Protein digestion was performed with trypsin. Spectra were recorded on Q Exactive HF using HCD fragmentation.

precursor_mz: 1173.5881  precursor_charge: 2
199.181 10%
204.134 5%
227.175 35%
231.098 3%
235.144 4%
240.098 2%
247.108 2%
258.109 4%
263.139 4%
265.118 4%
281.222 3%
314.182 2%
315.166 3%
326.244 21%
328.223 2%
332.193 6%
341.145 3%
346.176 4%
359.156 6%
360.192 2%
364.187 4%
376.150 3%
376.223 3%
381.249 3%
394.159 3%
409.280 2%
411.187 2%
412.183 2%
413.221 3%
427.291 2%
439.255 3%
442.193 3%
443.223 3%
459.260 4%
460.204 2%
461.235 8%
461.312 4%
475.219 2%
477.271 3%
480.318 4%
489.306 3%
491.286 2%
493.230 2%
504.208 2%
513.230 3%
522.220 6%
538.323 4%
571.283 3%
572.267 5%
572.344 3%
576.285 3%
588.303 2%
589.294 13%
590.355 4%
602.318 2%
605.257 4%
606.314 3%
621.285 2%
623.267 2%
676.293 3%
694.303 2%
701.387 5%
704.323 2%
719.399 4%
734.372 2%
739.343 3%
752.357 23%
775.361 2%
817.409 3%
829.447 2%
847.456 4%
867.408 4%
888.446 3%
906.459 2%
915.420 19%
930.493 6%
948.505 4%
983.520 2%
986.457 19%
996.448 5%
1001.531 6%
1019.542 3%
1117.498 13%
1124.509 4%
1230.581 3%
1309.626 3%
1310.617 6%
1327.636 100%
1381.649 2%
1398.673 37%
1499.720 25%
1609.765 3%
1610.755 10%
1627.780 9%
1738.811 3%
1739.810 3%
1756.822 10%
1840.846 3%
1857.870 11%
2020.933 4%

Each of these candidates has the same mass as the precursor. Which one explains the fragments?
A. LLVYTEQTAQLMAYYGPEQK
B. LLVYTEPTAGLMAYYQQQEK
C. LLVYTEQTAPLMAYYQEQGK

C, i.e. LLVYTEQTAPLMAYYQEQGK. Matched b and y ions: 15 for A, 10 for B and 24 for C.

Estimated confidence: 99%
Assigned peaks: 204.134: y2; 332.193: y3; 461.235: y4; 589.294: y5; 752.357: y6; 915.420: y7; 986.457: y8; 1117.498: y9; 1230.581: y10; 1327.636: y11; 1398.673: y12; 1499.720: y13; 1627.780: y14; 1756.822: y15; 1857.870: y16; 2020.933: y17; 227.175: b2; 326.244: b3; 489.306: b4; 590.355: b5; 719.399: b6; 847.456: b7; 948.505: b8; 1019.542: b9; 314.182: y3-H2O; 315.166: y3-NH3; 443.223: y4-H2O; 571.283: y5-H2O; 572.267: y5-NH3; 1309.626: y11-H2O; 1310.617: y11-NH3; 1381.649: y12-NH3; 1609.765: y14-H2O; 1610.755: y14-NH3; 1738.811: y15-H2O; 1739.810: y15-NH3; 1840.846: y16-NH3; 572.344: b5-H2O; 701.387: b6-H2O; 829.447: b7-H2O; 930.493: b8-H2O; 1001.531: b9-H2O; 199.181: a2; 461.312: a4; 231.098: internal TE; 235.144: internal VY-CO; 240.098: internal EQ-H2O; 247.108: internal YT-H2O; 258.109: internal EQ; 263.139: internal VY; 265.118: internal YT; 341.145: internal TEQ-H2O; 346.176: internal VYT-H2O; 359.156: internal TEQ; 364.187: internal VYT; 376.150: internal YTE-H2O; 376.223: internal LVY; 394.159: internal YTE; 413.221: internal APLM; 460.204: internal TEQT; 477.271: internal LVYT; 493.230: internal VYTE; 522.220: internal YTEQ; 576.285: internal PLMAY; 739.343: internal PLMAYY